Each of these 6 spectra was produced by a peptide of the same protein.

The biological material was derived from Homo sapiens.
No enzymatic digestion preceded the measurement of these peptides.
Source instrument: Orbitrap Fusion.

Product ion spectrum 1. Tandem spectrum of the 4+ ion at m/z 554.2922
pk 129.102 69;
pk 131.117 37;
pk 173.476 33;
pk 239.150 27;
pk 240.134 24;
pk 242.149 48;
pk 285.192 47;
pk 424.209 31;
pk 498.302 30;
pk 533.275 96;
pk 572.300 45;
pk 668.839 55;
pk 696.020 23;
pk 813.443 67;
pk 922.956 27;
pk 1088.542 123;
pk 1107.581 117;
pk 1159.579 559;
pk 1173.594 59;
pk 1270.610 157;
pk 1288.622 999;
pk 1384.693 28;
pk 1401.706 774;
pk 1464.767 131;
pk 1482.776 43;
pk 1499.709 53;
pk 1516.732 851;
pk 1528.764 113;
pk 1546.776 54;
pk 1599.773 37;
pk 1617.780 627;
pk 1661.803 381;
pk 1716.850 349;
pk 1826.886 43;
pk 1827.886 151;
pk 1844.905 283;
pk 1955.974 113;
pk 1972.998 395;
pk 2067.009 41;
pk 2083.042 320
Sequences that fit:
  LQKQVTDLEAEREQKQRD, near certain, 99%
Peak annotations:
* 1088.542 = y8
* 1159.579 = y9
* 1288.622 = y10
* 1401.706 = y11
* 1516.732 = y12
* 1617.780 = y13
* 1716.850 = y14
* 1844.905 = y15
* 922.956 = y15++
* 1972.998 = y16
* 242.149 = b2
* 498.302 = b4
* 813.443 = b7
* 1270.610 = y10-H2O
* 1499.709 = y12-NH3
* 1599.773 = y13-H2O
* 1826.886 = y15-H2O
* 1827.886 = y15-NH3
* 1955.974 = y16-NH3
* 2083.042 = y17-H2O
* 1107.581 = p++

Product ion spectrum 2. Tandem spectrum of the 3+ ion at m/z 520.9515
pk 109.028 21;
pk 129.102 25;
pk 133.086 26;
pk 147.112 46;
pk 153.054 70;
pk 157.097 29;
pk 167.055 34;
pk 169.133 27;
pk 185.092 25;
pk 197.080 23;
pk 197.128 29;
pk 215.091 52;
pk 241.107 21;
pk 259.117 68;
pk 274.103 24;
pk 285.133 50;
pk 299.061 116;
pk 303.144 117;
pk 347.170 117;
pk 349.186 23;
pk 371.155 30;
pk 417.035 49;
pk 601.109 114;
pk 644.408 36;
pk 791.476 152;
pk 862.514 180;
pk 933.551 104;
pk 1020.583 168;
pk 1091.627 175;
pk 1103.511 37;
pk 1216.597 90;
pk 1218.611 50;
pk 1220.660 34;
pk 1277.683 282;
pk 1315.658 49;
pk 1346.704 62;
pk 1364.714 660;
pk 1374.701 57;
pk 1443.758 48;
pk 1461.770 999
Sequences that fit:
  VPSGEASAAFERLVK, near certain, 99%
Peak annotations:
* 147.112 = y1
* 644.408 = y5
* 791.476 = y6
* 862.514 = y7
* 933.551 = y8
* 1020.583 = y9
* 1091.627 = y10
* 1220.660 = y11
* 1277.683 = y12
* 1364.714 = y13
* 1461.770 = y14
* 197.128 = b2
* 1315.658 = b13
* 129.102 = y1-H2O
* 1346.704 = y13-H2O
* 1443.758 = y14-H2O
* 169.133 = a2
* 157.097 = internal PS-CO
* 185.092 = internal PS
* 274.103 = internal SGE
* 371.155 = internal PSGE

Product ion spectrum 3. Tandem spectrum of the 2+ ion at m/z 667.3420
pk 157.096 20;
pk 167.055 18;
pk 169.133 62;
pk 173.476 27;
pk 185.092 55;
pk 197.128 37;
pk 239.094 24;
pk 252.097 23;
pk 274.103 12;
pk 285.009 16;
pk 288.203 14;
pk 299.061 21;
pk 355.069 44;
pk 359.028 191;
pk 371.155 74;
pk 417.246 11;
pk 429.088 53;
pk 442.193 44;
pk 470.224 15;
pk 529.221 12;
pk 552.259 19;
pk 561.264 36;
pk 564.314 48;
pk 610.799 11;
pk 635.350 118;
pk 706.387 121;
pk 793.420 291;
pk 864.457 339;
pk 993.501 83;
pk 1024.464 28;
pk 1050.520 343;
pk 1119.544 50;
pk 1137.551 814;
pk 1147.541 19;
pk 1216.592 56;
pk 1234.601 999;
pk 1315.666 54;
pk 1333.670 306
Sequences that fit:
  VPSGEASAAFERL, near certain, 99%
Peak annotations:
* 288.203 = y2
* 417.246 = y3
* 564.314 = y4
* 635.350 = y5
* 706.387 = y6
* 793.420 = y7
* 864.457 = y8
* 993.501 = y9
* 1050.520 = y10
* 1137.551 = y11
* 1234.601 = y12
* 197.128 = b2
* 470.224 = b5
* 1119.544 = y11-H2O
* 1216.592 = y12-H2O
* 169.133 = a2
* 1333.670 = p
* 157.096 = internal PS-CO
* 185.092 = internal PS
* 274.103 = internal SGE
* 371.155 = internal PSGE
* 442.193 = internal PSGEA
* 529.221 = internal PSGEAS

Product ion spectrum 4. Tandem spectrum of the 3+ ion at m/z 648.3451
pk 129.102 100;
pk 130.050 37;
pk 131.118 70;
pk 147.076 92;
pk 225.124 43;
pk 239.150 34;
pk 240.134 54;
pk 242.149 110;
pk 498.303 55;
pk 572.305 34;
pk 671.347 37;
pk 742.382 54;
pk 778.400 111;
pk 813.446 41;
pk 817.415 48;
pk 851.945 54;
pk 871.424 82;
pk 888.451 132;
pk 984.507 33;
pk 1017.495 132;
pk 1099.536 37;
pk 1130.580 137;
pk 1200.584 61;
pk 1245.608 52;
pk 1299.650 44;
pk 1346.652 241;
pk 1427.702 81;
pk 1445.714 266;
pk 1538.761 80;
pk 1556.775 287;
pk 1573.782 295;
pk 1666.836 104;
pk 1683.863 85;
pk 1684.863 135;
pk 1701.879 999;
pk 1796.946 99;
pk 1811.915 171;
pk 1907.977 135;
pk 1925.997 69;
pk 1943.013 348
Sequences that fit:
  LQKQVTDLEAEREQKQ, near certain, 99%
Peak annotations:
* 147.076 = y1
* 817.415 = y6
* 888.451 = y7
* 1017.495 = y8
* 1130.580 = y9
* 1245.608 = y10
* 1346.652 = y11
* 1445.714 = y12
* 1573.782 = y13
* 1701.879 = y14
* 242.149 = b2
* 498.303 = b4
* 813.446 = b7
* 1796.946 = b15
* 130.050 = y1-NH3
* 671.347 = y5-NH3
* 871.424 = y7-NH3
* 1427.702 = y12-H2O
* 1683.863 = y14-H2O
* 1684.863 = y14-NH3
* 1811.915 = y15-H2O
* 225.124 = b2-NH3
* 1943.013 = p

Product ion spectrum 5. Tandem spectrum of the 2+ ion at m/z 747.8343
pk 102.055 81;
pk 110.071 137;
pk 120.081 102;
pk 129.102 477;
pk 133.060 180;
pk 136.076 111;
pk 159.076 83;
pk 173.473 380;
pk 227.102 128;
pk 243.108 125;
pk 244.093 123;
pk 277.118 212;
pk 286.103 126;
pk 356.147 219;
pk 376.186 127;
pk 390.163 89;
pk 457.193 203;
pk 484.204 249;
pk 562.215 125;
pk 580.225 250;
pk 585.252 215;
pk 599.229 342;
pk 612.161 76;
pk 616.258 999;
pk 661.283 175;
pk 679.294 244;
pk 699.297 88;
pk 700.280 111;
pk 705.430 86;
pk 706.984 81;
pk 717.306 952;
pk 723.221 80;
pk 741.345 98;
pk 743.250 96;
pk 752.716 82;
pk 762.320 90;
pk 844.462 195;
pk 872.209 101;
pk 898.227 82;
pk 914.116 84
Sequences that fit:
  SSEFEVVTPEEQN, near certain, 99%
Peak annotations:
* 133.060 = y1
* 390.163 = y3
* 616.258 = y5
* 717.306 = y6
* 580.225 = b5
* 679.294 = b6
* 243.108 = y2-H2O
* 244.093 = y2-NH3
* 599.229 = y5-NH3
* 699.297 = y6-H2O
* 700.280 = y6-NH3
* 286.103 = b3-H2O
* 562.215 = b5-H2O
* 661.283 = b6-H2O
* 227.102 = internal PE
* 277.118 = internal EF
* 356.147 = internal PEE
* 376.186 = internal FEV
* 457.193 = internal TPEE
* 484.204 = internal PEEQ
* 102.055 = imm. E
* 120.081 = imm. F

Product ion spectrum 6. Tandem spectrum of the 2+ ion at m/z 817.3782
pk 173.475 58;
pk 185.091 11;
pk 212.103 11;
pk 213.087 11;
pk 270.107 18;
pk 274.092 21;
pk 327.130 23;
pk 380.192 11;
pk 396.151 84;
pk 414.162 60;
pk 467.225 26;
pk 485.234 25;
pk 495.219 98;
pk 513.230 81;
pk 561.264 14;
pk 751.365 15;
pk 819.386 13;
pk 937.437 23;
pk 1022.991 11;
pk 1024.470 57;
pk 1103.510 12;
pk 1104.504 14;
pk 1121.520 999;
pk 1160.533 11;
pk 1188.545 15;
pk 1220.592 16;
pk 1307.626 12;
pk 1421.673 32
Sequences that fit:
  DPGGSVPSGEASAAFER, near certain, 99%
Peak annotations:
* 937.437 = y9
* 1024.470 = y10
* 1121.520 = y11
* 561.264 = y11++
* 1220.592 = y12
* 1307.626 = y13
* 1421.673 = y15
* 213.087 = b2
* 270.107 = b3
* 327.130 = b4
* 414.162 = b5
* 513.230 = b6
* 1103.510 = y11-H2O
* 1104.504 = y11-NH3
* 396.151 = b5-H2O
* 495.219 = b6-H2O
* 185.091 = a2
* 485.234 = a6
* 212.103 = internal PGG

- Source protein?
  TNFAIP3-interacting protein 1 (TNIP1, Q15025).

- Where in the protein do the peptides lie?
  DPGGSVPSGEASAAFER (11-27), VPSGEASAAFERL (16-28), VPSGEASAAFERLVK (16-30), SSEFEVVTPEEQN (122-134), LQKQVTDLEAEREQKQ (345-360), LQKQVTDLEAEREQKQRD (345-362).

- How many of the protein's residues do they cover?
  51 of 636 residues (8%).